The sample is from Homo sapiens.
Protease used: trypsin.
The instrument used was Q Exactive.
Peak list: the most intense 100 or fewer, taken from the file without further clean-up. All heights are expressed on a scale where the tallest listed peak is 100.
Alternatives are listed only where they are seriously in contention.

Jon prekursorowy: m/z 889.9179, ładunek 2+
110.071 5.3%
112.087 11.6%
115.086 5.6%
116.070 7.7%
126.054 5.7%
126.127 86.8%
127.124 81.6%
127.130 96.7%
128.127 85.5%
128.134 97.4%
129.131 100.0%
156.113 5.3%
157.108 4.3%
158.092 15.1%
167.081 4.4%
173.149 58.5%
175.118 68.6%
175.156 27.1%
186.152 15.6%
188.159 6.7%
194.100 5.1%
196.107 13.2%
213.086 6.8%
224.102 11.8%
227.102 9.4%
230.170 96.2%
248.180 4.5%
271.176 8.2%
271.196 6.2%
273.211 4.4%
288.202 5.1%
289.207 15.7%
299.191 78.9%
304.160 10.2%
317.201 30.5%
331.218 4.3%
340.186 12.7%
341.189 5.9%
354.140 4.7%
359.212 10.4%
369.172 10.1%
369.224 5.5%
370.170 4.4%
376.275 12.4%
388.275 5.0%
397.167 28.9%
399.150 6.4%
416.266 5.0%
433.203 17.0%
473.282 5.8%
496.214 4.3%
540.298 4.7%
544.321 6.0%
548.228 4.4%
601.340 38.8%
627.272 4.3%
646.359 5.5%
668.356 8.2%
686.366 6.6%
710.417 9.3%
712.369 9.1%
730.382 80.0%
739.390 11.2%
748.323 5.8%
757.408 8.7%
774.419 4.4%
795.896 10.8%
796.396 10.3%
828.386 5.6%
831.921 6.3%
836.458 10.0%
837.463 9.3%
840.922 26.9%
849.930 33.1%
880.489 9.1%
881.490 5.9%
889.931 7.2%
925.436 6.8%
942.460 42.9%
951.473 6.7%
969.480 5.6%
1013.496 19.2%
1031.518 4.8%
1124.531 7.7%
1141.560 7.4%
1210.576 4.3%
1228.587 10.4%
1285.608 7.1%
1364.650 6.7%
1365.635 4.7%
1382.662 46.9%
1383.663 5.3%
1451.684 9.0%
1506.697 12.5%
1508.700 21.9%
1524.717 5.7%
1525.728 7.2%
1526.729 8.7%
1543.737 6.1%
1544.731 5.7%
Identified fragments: y1 +R (175.12); y2 +L (288.20); y5 +GGA (473.28); y6 +A (544.32); y7 +G (601.34); y8 +E (730.38); y10 +PD (942.46); y11 +A (1013.50); y12 +Q (1141.56); y13 +S (1228.59); y14 +G (1285.61); y15 +P (1382.66); b1 +(+229.16)-S(+79.97) (397.17); y1-18 (157.11); y1-17 (158.09); y2-17 (271.18); y8-18 (712.37); y9-17 (828.39); y10-17 (925.44); y12-17 (1124.53); y13-18 (1210.58); y15-18 (1364.65); y15-17 (1365.64); b4-98 (540.30); b5-98 (668.36); b5-18 (748.32); b6-98 (739.39); b8-98 (951.47); a1 (369.17); precursor-98^2 (840.92); int. PD (213.09); int. PGSQ (370.17); int. PDEG (399.15); immonium R-17 (112.09); whole tag (230.17); tag reporter (126.13); tag reporter (127.12); tag reporter (127.13); tag reporter (128.13); tag reporter (128.13); tag reporter (129.13); y15 M+1 (1383.66)
Putative peptide: (+229.16)-S(+79.97)PGSQAPDEGAGGALR
Assignment confidence: very high
Alternatives: n/a
Molecular formula: C67[13C]4H117N21[15N]O29P
Explained intensity: 65%
Cleavages seen: 12 of 15
Source protein: Zinc finger protein GLI4 (GLI4, P10075)
Taxon: Homo sapiens
Order not fixed by the main ion series: P7-D8, G12-A14